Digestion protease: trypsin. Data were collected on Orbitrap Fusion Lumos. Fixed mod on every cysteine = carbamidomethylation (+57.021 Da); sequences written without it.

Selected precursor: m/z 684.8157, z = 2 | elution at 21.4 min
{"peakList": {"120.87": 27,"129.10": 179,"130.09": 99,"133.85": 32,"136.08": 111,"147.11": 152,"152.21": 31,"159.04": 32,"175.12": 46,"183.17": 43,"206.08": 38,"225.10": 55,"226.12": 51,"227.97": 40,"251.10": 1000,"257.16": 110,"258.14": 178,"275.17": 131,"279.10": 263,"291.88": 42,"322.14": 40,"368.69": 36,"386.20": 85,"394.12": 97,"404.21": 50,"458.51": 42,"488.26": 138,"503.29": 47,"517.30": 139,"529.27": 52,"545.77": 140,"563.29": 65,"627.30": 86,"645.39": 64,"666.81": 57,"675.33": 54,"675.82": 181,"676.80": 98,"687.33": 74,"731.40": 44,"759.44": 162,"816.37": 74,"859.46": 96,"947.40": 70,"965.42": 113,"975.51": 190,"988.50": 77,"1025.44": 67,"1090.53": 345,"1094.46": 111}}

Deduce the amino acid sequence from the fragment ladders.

Neutral mass 1367.617 Da (precursor m/z 684.8157, 2+).

y ions: C-terminus first, starting mass water plus a proton (19.018):
y1 147.11: +128.09 = K
y2 275.17: +128.06 = Q
y3 404.21: +129.04 = E
y4 517.30: +113.09 = L/I
y5 645.39: +128.09 = K
y6 759.44: +114.05 = N
y8 975.51: +216.07 = a gap (could be D + T, or E + S, in either order)
y9 1090.53: +115.02 = D
The last y ion falls 278.09 short of MH+, which corresponds to a gap (could be D + Y, or F + M, or M + M(+15.99), in either order)

Beginning at a proton (1.007), read the b ions from the N-terminus:
b2 279.10: +278.09 = a gap (could be D + Y, or F + M, or M + M(+15.99), in either order)
b3 394.12: +115.02 = D
b? 965.42: +571.30 = residues left unassigned
b? 1094.46: +129.04 = E
Going from the last b ion to the whole peptide (MH+ minus water): 256.15 = a gap (could be K + Q, in either order)

Together the steps give [gap 278.09]D[gap 216.07]NKLEQK, with each open stretch written as its mass. L stands for leucine or isoleucine, which have the same mass.

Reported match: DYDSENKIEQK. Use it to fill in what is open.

DY accounts for the 278.09 gap (calc. 278.090).
SE accounts for the 216.07 gap (calc. 216.075).
Peptide mass: 1367.620 Da (calculated).

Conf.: almost certain
Ions assigned:
y1-H2O: 129.10
y1-NH3: 130.09
immonium Y: 136.08
y1: 147.11
a2: 251.10
y2-H2O: 257.16
y2-NH3: 258.14
y2: 275.17
b2: 279.10
y3-H2O: 386.20
b3: 394.12
y3: 404.21
y8^2: 488.26
y4: 517.30
y9^2: 545.77
y10^2: 627.30
y5: 645.39
y6: 759.44
b8-H2O: 947.40
b8: 965.42
y8: 975.51
y9: 1090.53
b9: 1094.46